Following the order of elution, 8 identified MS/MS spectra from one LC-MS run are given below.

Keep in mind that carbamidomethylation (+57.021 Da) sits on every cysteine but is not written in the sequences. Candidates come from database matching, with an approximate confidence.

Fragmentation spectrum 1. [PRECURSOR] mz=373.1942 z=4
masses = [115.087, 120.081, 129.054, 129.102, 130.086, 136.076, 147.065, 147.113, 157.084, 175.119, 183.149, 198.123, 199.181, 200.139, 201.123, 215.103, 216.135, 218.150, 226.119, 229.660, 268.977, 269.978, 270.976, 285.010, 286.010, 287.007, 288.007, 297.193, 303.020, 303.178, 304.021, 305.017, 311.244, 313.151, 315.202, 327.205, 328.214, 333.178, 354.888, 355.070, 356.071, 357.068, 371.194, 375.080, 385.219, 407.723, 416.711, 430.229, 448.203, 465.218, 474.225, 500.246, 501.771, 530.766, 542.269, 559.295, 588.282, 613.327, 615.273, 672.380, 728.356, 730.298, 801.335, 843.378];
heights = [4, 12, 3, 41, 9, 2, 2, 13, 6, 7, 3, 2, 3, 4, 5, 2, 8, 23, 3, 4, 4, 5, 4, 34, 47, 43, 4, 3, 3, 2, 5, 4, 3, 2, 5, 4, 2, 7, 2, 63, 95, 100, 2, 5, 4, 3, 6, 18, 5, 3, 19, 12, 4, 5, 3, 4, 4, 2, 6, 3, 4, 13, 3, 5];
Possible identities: {"SKVDLDRLN[+0.9840]DDAK": "99%"}
What each peak is: 129.102 is y1-H2O, 130.086 is y1-NH3, 147.113 is y1, 198.123 is b2-H2O, 200.139 is y2-H2O, 201.123 is y2-NH3, 216.135 is b2, 218.150 is y2, 297.193 is b3-H2O, 315.202 is b3, 333.178 is y3, 407.723 is b7(2+), 416.711 is y7(2+), 430.229 is b4, 448.203 is y4, 465.218 is y8-H2O(2+), 474.225 is y8(2+), 530.766 is y9(2+), 588.282 is y10(2+)

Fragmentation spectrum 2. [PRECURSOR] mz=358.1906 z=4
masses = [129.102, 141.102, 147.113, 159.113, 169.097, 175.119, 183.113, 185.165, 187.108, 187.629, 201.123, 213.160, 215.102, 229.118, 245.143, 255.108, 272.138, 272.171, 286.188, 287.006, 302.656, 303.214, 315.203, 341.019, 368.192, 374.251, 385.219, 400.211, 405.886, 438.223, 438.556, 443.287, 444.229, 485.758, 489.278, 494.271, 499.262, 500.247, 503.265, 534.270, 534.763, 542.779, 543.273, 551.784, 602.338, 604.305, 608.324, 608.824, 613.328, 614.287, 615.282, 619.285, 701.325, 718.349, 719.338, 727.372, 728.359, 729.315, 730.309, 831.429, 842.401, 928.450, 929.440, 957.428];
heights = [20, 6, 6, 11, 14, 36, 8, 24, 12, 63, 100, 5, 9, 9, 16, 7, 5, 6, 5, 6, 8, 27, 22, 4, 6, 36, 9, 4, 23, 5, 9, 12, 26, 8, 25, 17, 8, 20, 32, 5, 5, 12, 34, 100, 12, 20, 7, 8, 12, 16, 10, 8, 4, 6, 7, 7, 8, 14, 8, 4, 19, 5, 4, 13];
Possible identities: {"VDLDRLNDDAKR": "99%"}
What each peak is: 175.119 is y1, 187.108 is a2, 187.629 is y3(2+), 201.123 is internal-DL-CO, 215.102 is b2, 229.118 is internal-DL, 245.143 is y4(2+), 272.138 is internal-DR, 286.188 is y2-NH3, 302.656 is y5(2+), 303.214 is y2, 368.192 is y9(3+), 374.251 is y3, 385.219 is internal-LDR, 405.886 is y10(3+), 444.229 is y11(3+), 485.758 is y8-NH3(2+), 489.278 is y4, 494.271 is y8(2+), 499.262 is internal-DRLN, 500.247 is internal-DLDR, 542.779 is y9-H2O(2+), 543.273 is y9-NH3(2+), 551.784 is y9(2+), 604.305 is y5, 608.324 is y10(2+), 608.824 is y10(2+) M+1, 701.325 is y6-NH3, 718.349 is y6, 831.429 is y7

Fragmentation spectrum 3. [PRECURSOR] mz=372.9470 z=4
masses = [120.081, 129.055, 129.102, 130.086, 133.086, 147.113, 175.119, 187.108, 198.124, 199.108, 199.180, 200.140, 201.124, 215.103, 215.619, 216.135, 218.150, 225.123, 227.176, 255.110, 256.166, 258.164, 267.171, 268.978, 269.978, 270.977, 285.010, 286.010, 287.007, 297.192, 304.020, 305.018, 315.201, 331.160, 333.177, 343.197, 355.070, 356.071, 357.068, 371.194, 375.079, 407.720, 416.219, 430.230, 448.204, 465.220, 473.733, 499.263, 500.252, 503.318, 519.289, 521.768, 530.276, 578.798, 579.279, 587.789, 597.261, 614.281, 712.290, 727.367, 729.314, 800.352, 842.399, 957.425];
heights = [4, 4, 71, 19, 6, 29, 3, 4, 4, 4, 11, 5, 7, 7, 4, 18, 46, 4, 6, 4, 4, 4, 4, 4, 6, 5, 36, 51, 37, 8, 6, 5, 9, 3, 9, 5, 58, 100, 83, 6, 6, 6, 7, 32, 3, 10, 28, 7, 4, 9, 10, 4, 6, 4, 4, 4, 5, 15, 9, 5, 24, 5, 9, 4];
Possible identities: {"SKVDLDRLNDDAK": "99%"}
What each peak is: 129.102 is y1-H2O, 130.086 is y1-NH3, 147.113 is y1, 198.124 is b2-H2O, 199.108 is b2-NH3, 200.140 is y2-H2O, 201.124 is y2-NH3, 215.619 is b4(2+), 216.135 is b2, 218.150 is y2, 297.192 is b3-H2O, 315.201 is b3, 333.177 is y3, 343.197 is internal-KVD, 407.720 is b7(2+), 416.219 is y7(2+), 430.230 is b4, 448.204 is y4, 465.220 is y8-NH3(2+), 473.733 is y8(2+), 499.263 is internal-DRLN, 521.768 is y9-NH3(2+), 530.276 is y9(2+), 578.798 is b10(2+), 579.279 is y10-NH3(2+), 587.789 is y10(2+)

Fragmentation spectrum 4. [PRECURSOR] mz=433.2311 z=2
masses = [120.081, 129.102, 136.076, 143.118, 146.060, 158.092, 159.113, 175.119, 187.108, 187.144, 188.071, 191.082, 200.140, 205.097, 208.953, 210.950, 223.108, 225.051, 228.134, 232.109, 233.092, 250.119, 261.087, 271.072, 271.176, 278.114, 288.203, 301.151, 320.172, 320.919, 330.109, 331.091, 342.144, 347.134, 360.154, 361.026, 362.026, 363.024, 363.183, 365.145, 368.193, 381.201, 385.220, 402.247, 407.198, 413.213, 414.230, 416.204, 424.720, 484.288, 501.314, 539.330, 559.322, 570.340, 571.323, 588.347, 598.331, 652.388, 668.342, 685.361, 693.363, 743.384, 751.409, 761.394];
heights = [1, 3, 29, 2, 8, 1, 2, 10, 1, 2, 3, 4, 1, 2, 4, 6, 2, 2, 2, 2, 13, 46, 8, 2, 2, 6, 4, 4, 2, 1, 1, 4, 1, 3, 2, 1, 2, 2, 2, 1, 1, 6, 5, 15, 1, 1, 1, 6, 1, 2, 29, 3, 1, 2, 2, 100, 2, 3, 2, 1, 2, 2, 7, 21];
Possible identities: {"NYSVNIR": "99%"}
What each peak is: 136.076 is imm(Y), 158.092 is y1-NH3, 159.113 is internal-SV-CO, 175.119 is y1, 187.108 is internal-SV, 200.140 is internal-NI-CO, 228.134 is internal-NI, 250.119 is a2, 261.087 is b2-NH3, 271.176 is y2-NH3, 278.114 is b2, 288.203 is y2, 301.151 is internal-SVN, 347.134 is b3-H2O, 365.145 is b3, 385.220 is y3-NH3, 402.247 is y3, 424.720 is precursor-NH3(2+), 484.288 is y4-NH3, 501.314 is y4, 570.340 is y5-H2O, 571.323 is y5-NH3, 588.347 is y5, 751.409 is y6

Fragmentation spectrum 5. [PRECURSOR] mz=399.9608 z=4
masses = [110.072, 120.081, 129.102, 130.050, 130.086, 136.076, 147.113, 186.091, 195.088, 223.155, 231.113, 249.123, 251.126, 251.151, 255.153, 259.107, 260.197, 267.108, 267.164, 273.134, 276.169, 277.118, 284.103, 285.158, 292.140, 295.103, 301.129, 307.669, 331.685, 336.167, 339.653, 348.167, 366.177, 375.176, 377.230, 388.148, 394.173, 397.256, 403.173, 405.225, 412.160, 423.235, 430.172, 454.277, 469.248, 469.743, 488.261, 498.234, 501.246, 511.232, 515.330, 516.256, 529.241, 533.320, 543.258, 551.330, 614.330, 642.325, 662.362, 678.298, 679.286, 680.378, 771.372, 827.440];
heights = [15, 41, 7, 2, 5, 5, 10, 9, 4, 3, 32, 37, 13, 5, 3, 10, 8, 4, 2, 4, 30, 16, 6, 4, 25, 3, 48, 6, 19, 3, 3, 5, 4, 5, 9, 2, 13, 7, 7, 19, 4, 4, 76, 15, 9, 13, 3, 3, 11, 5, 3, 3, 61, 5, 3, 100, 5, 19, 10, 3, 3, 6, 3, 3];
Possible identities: {"YHEVLQFEPGHIK": "99%"}
What each peak is: 110.072 is imm(H), 120.081 is imm(F), 129.102 is y1-H2O, 130.086 is y1-NH3, 136.076 is imm(Y), 147.113 is y1, 195.088 is internal-GH, 223.155 is internal-HI-CO, 249.123 is internal-FE-CO, 251.151 is internal-HI, 259.107 is internal-FE-H2O, 260.197 is y2, 267.108 is internal-HE, 273.134 is a2, 276.169 is y5(2+), 277.118 is internal-FE, 292.140 is internal-PGH, 301.129 is b2, 331.685 is y6-H2O(2+), 348.167 is internal-HEV-H2O, 366.177 is internal-HEV, 397.256 is y3, 405.225 is internal-PGHI, 412.160 is b3-H2O, 430.172 is b3, 454.277 is y4, 469.248 is y8-H2O(2+), 469.743 is y8-NH3(2+), 501.246 is a4, 511.232 is b4-H2O, 529.241 is b4, 551.330 is y5, 614.330 is a5, 642.325 is b5, 662.362 is y6-H2O, 680.378 is y6, 827.440 is y7

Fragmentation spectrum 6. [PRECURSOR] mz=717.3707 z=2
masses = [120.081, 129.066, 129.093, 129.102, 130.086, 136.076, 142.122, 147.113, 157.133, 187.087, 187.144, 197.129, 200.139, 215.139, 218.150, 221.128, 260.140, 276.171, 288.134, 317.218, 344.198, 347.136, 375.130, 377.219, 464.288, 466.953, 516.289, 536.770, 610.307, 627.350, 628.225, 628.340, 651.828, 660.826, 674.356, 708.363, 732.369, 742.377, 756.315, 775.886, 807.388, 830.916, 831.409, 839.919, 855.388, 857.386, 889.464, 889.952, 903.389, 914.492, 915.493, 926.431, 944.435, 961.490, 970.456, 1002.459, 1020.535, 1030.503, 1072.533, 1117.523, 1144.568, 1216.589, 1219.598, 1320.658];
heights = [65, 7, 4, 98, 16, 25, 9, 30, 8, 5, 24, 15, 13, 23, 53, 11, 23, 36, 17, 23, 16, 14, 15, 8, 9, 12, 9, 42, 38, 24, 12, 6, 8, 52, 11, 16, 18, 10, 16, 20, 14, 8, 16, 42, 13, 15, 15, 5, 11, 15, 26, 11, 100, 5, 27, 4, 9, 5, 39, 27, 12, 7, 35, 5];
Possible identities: {"ITFKSDDYFVAK": "99%"}
What each peak is: 120.081 is imm(F), 129.102 is y1-H2O, 130.086 is y1-NH3, 136.076 is imm(Y), 147.113 is y1, 187.144 is a2, 197.129 is b2-H2O, 200.139 is y2-H2O, 215.139 is b2, 218.150 is y2, 276.171 is internal-FK, 317.218 is y3, 344.198 is b3-H2O, 377.219 is internal-TFK, 464.288 is y4, 536.770 is y9(2+), 610.307 is y10(2+), 627.350 is y5, 651.828 is y11-H2O(2+), 660.826 is y11(2+), 674.356 is b6-H2O, 708.363 is precursor-H2O(2+), 742.377 is y6, 807.388 is b7, 926.431 is y8-H2O, 944.435 is y8, 970.456 is b8, 1072.533 is y9, 1117.523 is b9, 1216.589 is b10, 1219.598 is y10, 1320.658 is y11

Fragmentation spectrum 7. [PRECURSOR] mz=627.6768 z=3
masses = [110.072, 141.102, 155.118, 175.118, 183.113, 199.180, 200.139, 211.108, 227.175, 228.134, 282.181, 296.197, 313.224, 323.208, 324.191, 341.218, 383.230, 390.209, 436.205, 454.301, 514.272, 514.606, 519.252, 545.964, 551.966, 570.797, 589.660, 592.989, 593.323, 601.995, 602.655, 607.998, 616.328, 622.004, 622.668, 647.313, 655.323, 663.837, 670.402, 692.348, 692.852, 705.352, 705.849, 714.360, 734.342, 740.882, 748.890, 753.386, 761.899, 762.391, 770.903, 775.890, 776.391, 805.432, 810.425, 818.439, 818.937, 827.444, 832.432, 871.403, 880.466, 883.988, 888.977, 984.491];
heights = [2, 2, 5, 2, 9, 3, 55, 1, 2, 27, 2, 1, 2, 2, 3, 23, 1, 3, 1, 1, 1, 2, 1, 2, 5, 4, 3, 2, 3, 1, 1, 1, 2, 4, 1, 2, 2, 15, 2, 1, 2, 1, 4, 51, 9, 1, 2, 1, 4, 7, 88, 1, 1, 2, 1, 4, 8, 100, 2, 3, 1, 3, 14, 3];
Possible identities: {"NLLLTWRLHSQENTR": "99%"}
What each peak is: 110.072 is imm(H), 175.118 is y1, 199.180 is internal-LL-CO, 200.139 is a2, 211.108 is b2-NH3, 227.175 is internal-LL, 228.134 is b2, 313.224 is a3, 323.208 is b3-H2O, 324.191 is b3-NH3, 341.218 is b3, 390.209 is y3, 436.205 is y7(2+), 454.301 is b4, 514.272 is y12(3+), 514.606 is y12(3+) M+1, 519.252 is y4, 551.966 is y13(3+), 570.797 is y9(2+), 589.660 is y14(3+), 622.004 is precursor-NH3(3+), 647.313 is y5, 655.323 is y10-NH3(2+), 663.837 is y10(2+), 705.352 is y11-H2O(2+), 705.849 is y11-NH3(2+), 714.360 is y11(2+), 734.342 is y6, 761.899 is y12-H2O(2+), 762.391 is y12-NH3(2+), 770.903 is y12(2+), 818.439 is y13-H2O(2+), 818.937 is y13-NH3(2+), 827.444 is y13(2+), 871.403 is y7, 883.988 is y14(2+), 984.491 is y8

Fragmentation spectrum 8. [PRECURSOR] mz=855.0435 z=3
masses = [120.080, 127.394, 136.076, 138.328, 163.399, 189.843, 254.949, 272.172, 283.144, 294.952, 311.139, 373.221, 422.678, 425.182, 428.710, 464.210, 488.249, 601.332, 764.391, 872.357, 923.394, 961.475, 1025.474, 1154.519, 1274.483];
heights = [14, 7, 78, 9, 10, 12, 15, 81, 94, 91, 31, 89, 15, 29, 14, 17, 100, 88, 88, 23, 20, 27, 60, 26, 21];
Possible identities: {"YFNPESWQEDLENM[+15.9949]YLDTPR": "90%"}
What each peak is: 120.080 is imm(F), 136.076 is imm(Y), 272.172 is y2, 283.144 is a2, 311.139 is b2, 373.221 is y3, 425.182 is b3, 488.249 is y4, 601.332 is y5, 764.391 is y6, 961.475 is y8-CH4SO, 1025.474 is y8, 1154.519 is y9

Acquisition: The biological source of the sample is Homo sapiens. Proteolytic enzyme: trypsin. The method of fragmentation was HCD.